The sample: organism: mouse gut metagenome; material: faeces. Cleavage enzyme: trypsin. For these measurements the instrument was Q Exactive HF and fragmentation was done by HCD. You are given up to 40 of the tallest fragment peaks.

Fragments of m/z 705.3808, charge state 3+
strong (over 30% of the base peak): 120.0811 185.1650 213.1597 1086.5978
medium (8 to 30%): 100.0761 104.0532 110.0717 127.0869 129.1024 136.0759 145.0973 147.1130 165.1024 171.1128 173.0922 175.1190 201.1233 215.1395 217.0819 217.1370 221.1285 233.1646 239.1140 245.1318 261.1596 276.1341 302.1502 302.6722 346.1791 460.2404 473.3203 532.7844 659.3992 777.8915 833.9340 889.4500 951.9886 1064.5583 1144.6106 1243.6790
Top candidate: VLTDNGASIVNEEIWGLRK [0.90]
Chemical formula: C93H152N26O30 | Calculated monoisotopic mass: 2113.1168 Da | Share of listed intensity explained: 31% | Bonds covered: 6 of 18 | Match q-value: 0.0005 | Precursor neutral mass: 2113.121 Da
Fragment ions: 147.1130: y1; 473.3203: y4; 659.3992: y5; 1144.6106: y9; 1243.6790: y10; 213.1597: b2; 129.1024: y1-H2O; 185.1650: a2